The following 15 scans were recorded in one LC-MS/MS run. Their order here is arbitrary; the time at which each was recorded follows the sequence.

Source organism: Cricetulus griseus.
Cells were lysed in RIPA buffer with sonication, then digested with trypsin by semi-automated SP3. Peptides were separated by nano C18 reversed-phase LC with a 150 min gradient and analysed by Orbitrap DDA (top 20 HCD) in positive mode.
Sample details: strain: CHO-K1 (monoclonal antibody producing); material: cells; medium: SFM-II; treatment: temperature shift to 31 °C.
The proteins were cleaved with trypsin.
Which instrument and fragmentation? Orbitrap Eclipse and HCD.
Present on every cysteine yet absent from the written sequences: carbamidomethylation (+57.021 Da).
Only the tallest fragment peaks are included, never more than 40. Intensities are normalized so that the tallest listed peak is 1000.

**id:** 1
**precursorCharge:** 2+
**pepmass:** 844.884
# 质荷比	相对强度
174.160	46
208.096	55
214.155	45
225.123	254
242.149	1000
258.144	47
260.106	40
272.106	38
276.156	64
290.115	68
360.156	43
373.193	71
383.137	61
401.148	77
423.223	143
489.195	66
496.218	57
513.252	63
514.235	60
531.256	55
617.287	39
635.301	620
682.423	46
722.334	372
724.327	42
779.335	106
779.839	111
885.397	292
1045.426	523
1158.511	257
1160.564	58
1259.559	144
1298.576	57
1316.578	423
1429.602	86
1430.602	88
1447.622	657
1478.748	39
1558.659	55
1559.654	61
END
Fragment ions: 276.156 -> y2 +EK, 423.223 -> y3 +F, 635.301 -> y5 +PD, 722.334 -> y6 +S, 885.397 -> y7 +Y, 1045.426 -> y8 +C, 1158.511 -> y9 +L, 1259.559 -> y10 +T, 1316.578 -> y11 +G, 1447.622 -> y12 +M, 242.149 -> b2 +IQ, 373.193 -> b3 +M, 531.256 -> b5 +GT, 258.144 -> y2-H2O, 617.287 -> y5-H2O, 1298.576 -> y11-H2O, 1429.602 -> y12-H2O, 1430.602 -> y12-NH3, 1558.659 -> y13-NH3, 779.335 -> y13-H2O^2+, 225.123 -> b2-NH3, 513.252 -> b5-H2O, 514.235 -> b5-NH3, 214.155 -> a2, 260.106 -> int(QM), 272.106 -> int(MGT-H2O), 290.115 -> int(MGT), 360.156 -> int(PDF), 489.195 -> int(PDFE), 779.839 -> y13-H2O^2+ isotope, 1559.654 -> y13-NH3 isotope
Shortlist: {"IQMGTLCYSPDFEK": "near certain"}
RT (min): 87.9

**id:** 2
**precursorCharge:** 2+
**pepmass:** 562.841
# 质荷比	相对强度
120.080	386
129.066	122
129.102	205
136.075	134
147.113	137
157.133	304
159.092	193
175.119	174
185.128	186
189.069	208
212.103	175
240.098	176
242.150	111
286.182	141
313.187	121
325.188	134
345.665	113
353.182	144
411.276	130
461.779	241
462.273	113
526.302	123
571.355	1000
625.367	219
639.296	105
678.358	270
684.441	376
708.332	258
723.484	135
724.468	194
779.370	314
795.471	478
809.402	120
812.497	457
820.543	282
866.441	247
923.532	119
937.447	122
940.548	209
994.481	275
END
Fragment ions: 175.119 -> y1 +R, 571.355 -> y5, 286.182 -> y5^2+, 684.441 -> y6 +L, 812.497 -> y7 +Q, 185.128 -> b2 +AL, 313.187 -> b3 +Q, 795.471 -> y7-NH3, 923.532 -> y8-NH3, 461.779 -> y8-H2O^2+, 462.273 -> y8-NH3^2+, 157.133 -> a2, 242.150 -> int(LQ)
Shortlist: {"ALQQLPLSVR": "near certain"}
Probable second peptide in the scan: HGLPSSEAIAVVEHIK (3+), giving 147.113 -> y1, 526.302 -> y4, 625.367 -> y5, 708.332 -> b7, 779.370 -> b8
RT (min): 72.4

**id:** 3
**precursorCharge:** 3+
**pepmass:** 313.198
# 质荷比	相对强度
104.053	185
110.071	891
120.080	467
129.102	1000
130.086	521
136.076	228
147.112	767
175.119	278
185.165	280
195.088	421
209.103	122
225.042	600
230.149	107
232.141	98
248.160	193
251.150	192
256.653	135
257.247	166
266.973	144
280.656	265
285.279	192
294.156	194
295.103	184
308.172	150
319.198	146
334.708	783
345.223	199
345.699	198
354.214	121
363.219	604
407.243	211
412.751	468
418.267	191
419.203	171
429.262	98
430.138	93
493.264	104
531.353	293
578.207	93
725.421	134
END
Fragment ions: 147.112 -> y1 +K, 248.160 -> y2 +T, 319.198 -> y3 +A, 418.267 -> y4 +V, 531.353 -> y5 +L, 334.708 -> y6^2+ +H, 725.421 -> y7 +G, 363.219 -> y7^2+, 412.751 -> y8^2+ +V, 407.243 -> b4, 129.102 -> y1-H2O, 130.086 -> y1-NH3, 230.149 -> y2-H2O, 354.214 -> y7-H2O^2+, 185.165 -> a2, 195.088 -> int(GH), 251.150 -> int(HL), 294.156 -> int(VGH), 308.172 -> int(GHL), 110.071 -> imm(H)
Shortlist: {"IVGHLVATK": "near certain"}
RT (min): 29.1

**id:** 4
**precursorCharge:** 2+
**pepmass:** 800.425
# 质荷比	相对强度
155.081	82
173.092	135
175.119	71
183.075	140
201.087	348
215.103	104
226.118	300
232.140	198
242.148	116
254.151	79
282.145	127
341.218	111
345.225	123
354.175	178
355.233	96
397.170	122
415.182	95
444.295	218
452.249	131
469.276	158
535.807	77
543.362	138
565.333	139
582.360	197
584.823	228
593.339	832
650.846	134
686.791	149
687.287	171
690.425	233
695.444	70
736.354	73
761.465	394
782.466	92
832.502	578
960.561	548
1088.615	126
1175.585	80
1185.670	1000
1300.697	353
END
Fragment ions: 175.119 -> y1 +R, 232.140 -> y2 +G, 345.225 -> y3 +I, 444.295 -> y4 +V, 543.362 -> y5 +V, 690.425 -> y6 +F, 761.465 -> y7 +A, 832.502 -> y8 +A, 960.561 -> y9 +Q, 1088.615 -> y10 +Q, 1185.670 -> y11 +P, 593.339 -> y11^2+, 1300.697 -> y12 +D, 201.087 -> b2 +EA, 415.182 -> b4 +VD, 584.823 -> y11-NH3^2+, 183.075 -> b2-H2O, 282.145 -> b3-H2O, 397.170 -> b4-H2O, 173.092 -> a2, 215.103 -> int(VD), 226.118 -> int(PQ), 354.175 -> int(PQQ)
Shortlist: {"EAVDPQQAAFVVIGR": "near certain"}
RT (min): 94.6

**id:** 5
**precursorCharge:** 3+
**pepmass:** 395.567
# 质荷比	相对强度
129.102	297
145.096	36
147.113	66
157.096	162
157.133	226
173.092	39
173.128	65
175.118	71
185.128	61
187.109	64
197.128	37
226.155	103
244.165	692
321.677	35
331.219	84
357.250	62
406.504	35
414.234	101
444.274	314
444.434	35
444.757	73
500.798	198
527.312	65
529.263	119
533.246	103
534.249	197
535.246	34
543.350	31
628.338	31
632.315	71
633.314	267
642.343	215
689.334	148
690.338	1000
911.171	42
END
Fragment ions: 147.113 -> y1 +K, 244.165 -> y2 +P, 357.250 -> y3 +I, 444.274 -> y4 +S, 543.350 -> y5 +V, 414.234 -> b4, 527.312 -> b5 +L, 642.343 -> b6 +D, 321.677 -> b6^2+, 129.102 -> y1-H2O, 226.155 -> y2-H2O
Shortlist: {"IKGDLDVSIPK": "near certain"}
RT (min): 57.1

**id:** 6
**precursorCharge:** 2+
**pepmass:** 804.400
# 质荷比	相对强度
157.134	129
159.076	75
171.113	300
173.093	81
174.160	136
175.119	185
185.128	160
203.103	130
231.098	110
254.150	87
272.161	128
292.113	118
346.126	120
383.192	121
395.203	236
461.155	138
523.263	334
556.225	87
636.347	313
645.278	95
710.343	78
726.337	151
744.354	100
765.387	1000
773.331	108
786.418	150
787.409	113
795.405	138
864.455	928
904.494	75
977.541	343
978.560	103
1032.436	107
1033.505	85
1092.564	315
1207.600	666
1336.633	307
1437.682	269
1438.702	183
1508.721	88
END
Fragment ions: 175.119 -> y1 +R, 395.203 -> y3 +GY, 523.263 -> y4 +Q, 636.347 -> y5 +I, 765.387 -> y6 +E, 864.455 -> y7 +V, 977.541 -> y8 +L, 1092.564 -> y9 +D, 1207.600 -> y10 +D, 1336.633 -> y11 +E, 1437.682 -> y12 +T, 1508.721 -> y13 +A, 171.113 -> b2 +VA, 272.161 -> b3 +T, 710.343 -> y12-H2O^2+, 254.150 -> b3-H2O, 383.192 -> b4-H2O, 726.337 -> b7-H2O, 173.093 -> int(AT), 203.103 -> int(TE-CO), 231.098 -> int(TE), 346.126 -> int(TED), 461.155 -> int(TEDD)
Shortlist: {"VATEDDLVEIQGYR": "near certain"}
RT (min): 79.4

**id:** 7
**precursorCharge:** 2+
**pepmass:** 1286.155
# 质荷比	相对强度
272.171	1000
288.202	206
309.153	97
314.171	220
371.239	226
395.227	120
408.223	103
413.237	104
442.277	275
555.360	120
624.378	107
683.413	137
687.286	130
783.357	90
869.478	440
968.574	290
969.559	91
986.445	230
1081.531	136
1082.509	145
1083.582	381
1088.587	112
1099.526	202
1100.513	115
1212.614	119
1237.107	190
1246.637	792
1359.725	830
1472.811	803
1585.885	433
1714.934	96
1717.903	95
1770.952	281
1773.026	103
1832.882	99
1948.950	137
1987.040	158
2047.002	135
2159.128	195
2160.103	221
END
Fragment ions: 272.171 -> y2 +PR, 371.239 -> y3 +V, 442.277 -> y4 +A, 555.360 -> y5 +I, 683.413 -> y6 +Q, 869.478 -> y8 +GE, 1083.582 -> y10 +DV, 1246.637 -> y11 +Y, 1359.725 -> y12 +I, 1472.811 -> y13 +I, 1585.885 -> y14 +I, 1770.952 -> y16 +GQ, 1987.040 -> y18 +SE, 314.171 -> b3 +EIA, 413.237 -> b4 +V, 986.445 -> b10, 1099.526 -> b11 +I, 1212.614 -> b12 +I, 395.227 -> b4-H2O, 783.357 -> b8-H2O, 1082.509 -> b11-NH3
Shortlist: {"EIAVGDSEGQIIIYDVGEQIAVPR": "very likely"}
RT (min): 124.6

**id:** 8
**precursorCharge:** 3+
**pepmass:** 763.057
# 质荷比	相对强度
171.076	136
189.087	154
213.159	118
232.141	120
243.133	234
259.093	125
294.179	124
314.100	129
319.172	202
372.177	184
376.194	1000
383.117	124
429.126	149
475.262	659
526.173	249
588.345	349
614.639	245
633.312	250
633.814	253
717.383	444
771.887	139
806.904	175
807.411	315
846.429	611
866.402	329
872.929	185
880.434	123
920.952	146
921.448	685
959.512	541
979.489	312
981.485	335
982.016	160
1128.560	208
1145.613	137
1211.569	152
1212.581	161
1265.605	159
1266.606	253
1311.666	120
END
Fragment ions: 232.141 -> y2 +GR, 319.172 -> y3 +S, 376.194 -> y4 +G, 475.262 -> y5 +V, 588.345 -> y6 +L, 717.383 -> y7 +E, 846.429 -> y8 +E, 959.512 -> y9 +L, 1145.613 -> y11 +SV, 866.402 -> b7, 979.489 -> b8 +L, 1211.569 -> b10-H2O, 213.159 -> int(VL), 243.133 -> int(LE), 259.093 -> int(EE), 372.177 -> int(LEE), 1212.581 -> b10-H2O isotope
Shortlist: {"YGFQEQLLYSVLEELVGSGR": "near certain"}
RT (min): 143.3

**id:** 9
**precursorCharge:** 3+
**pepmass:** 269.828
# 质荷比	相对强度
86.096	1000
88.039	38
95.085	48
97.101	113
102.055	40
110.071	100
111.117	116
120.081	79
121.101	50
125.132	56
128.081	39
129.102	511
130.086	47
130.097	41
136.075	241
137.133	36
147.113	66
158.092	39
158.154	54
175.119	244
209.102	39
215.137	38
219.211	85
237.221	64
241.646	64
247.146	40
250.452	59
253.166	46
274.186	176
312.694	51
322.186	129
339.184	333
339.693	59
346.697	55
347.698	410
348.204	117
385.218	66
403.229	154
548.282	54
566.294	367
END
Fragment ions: 175.119 -> y1 +R, 322.186 -> y2 +F, 347.698 -> y6^2+, 215.137 -> b2 +IT, 158.092 -> y1-NH3, 339.184 -> y6-NH3^2+, 86.096 -> imm(L/I), 120.081 -> imm(F)
Shortlist: {"ITITGFR": "very likely"}
RT (min): 26.5

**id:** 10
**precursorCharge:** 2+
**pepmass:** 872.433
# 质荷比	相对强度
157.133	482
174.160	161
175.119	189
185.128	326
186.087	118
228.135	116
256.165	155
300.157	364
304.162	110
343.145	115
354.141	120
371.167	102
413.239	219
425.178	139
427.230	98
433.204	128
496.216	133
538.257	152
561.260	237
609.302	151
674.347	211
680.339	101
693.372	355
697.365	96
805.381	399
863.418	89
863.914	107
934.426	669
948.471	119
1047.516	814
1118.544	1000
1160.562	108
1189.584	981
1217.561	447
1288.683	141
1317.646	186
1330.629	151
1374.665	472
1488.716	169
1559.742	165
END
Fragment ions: 175.119 -> y1 +R, 304.162 -> y2 +E, 433.204 -> y3 +E, 561.260 -> y4 +Q, 674.347 -> y5 +L, 805.381 -> y6 +M, 934.426 -> y7 +E, 1047.516 -> y8 +L, 1118.544 -> y9 +A, 1189.584 -> y10 +A, 1317.646 -> y11 +Q, 1374.665 -> y12 +G, 1488.716 -> y13 +N, 1559.742 -> y14 +A, 185.128 -> b2 +AI, 256.165 -> b3 +A, 427.230 -> b5 +NG, 697.365 -> b8 +QAA, 538.257 -> b6-NH3, 609.302 -> b7-NH3, 680.339 -> b8-NH3, 157.133 -> a2, 863.914 -> parent-NH3^2+, 186.087 -> int(AN), 371.167 -> int(ANGQ)
Shortlist: {"AIANGQAALEMLQEER": "near certain"}
RT (min): 89.0

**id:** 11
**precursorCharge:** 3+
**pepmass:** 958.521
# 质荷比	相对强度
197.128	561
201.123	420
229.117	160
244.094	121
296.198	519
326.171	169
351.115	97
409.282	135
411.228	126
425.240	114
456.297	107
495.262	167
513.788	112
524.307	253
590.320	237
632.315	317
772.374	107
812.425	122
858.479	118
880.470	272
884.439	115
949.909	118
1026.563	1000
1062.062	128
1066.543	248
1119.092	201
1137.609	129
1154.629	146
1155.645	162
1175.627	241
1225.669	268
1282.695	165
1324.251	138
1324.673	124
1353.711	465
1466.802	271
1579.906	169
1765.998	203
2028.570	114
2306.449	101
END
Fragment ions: 495.262 -> y4, 632.315 -> y5 +H, 858.479 -> y7 +LI, 1026.563 -> y9 +PA, 513.788 -> y9^2+, 1154.629 -> y10 +Q, 1282.695 -> y11 +Q, 1353.711 -> y12 +A, 1466.802 -> y13 +I, 1579.906 -> y14 +L, 1765.998 -> y15 +W, 1119.092 -> y20^2+, 1175.627 -> y21^2+ +I, 229.117 -> b2 +DI, 326.171 -> b3 +P, 425.240 -> b4 +V, 524.307 -> b5 +V, 1137.609 -> y10-NH3, 201.123 -> a2, 197.128 -> int(PV), 244.094 -> int(ADG), 296.198 -> int(PVV), 409.282 -> int(IPVV)
Shortlist: {"DIPVVIDADGLWLIAQQPALIHGYQK": "near certain"}
RT (min): 134.8

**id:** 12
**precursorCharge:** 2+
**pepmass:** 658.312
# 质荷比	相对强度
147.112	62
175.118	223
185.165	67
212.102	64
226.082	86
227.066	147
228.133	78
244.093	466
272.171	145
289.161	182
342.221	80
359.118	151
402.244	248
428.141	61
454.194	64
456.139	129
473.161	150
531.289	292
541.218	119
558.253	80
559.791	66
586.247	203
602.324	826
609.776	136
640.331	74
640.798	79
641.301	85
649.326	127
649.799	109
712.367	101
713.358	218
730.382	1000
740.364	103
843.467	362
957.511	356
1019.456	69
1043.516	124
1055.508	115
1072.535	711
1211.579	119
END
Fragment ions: 175.118 -> y1 +R, 289.161 -> y2 +N, 402.244 -> y3 +L, 531.289 -> y4 +E, 602.324 -> y5 +A, 730.382 -> y6 +Q, 843.467 -> y7 +L, 957.511 -> y8 +N, 1072.535 -> y9 +D, 244.093 -> b2 +DQ, 359.118 -> b3 +D, 473.161 -> b4 +N, 586.247 -> b5 +L, 712.367 -> y6-H2O, 713.358 -> y6-NH3, 1055.508 -> y9-NH3, 226.082 -> b2-H2O, 227.066 -> b2-NH3, 456.139 -> b4-NH3, 558.253 -> a5, 649.799 -> parent-NH3^2+, 228.133 -> int(NL)
Shortlist: {"DQDNLQAELNR": "near certain"}
RT (min): 57.6

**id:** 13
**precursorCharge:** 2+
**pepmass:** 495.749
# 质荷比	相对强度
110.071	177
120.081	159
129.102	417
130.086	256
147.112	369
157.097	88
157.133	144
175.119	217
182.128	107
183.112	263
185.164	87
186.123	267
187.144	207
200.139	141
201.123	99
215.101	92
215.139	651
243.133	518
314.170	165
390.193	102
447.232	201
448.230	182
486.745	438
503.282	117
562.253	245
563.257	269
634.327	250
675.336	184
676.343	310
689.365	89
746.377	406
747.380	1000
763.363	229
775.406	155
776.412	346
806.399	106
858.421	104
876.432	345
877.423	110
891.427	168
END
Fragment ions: 147.112 -> y1 +K, 390.193 -> y3 +NE, 503.282 -> y4 +L, 634.327 -> y5 +M, 763.363 -> y6 +E, 129.102 -> y1-H2O, 130.086 -> y1-NH3, 200.139 -> a2, 486.745 -> parent-H2O^2+
Shortlist: {"QVEMLNEK": "near certain"}
RT (min): 39.2

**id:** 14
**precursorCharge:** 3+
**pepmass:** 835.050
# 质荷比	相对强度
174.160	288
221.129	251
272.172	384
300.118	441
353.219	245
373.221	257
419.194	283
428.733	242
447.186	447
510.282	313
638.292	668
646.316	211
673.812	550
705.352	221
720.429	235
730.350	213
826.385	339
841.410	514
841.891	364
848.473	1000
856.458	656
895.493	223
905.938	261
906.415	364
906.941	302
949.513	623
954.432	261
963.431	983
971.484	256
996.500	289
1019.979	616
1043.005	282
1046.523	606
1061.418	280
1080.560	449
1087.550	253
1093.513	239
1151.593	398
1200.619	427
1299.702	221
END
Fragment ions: 272.172 -> y2 +PR, 373.221 -> y3 +T, 510.282 -> y4 +H, 848.473 -> y7 +PLQ, 949.513 -> y8 +T, 1080.560 -> y9 +M, 1151.593 -> y10 +A, 841.410 -> y15^2+, 905.938 -> y16^2+ +E, 963.431 -> y17^2+ +D, 1019.979 -> y18^2+ +L, 1093.513 -> y19^2+ +F, 954.432 -> y17-H2O^2+, 300.118 -> b3-H2O, 447.186 -> b4-H2O
Shortlist: {"ESTFLDEGTDEQAMTPLQHTPR": "near certain"}
RT (min): 81.0

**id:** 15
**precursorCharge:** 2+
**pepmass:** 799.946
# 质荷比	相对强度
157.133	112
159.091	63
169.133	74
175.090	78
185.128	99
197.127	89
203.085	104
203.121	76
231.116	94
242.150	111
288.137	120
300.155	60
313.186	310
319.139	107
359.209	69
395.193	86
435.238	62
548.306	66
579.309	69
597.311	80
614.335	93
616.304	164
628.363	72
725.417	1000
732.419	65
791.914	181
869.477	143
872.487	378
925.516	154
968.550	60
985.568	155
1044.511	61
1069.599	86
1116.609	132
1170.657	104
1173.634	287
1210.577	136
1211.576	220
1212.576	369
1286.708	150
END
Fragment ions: 628.363 -> y6, 725.417 -> y7 +P, 872.487 -> y8 +F, 985.568 -> y9 +L, 1116.609 -> y10 +M, 1173.634 -> y11 +G, 1286.708 -> y12 +L, 185.128 -> b2 +AL, 313.186 -> b3 +Q, 614.335 -> b6 +LGM, 968.550 -> y9-NH3, 597.311 -> b6-NH3, 157.133 -> a2, 242.150 -> int(LQ), 395.193 -> int(PPAE), 579.309 -> int(PPAEAL)
Shortlist: {"ALQLGMLFPPAEALK": "near certain"}
RT (min): 121.7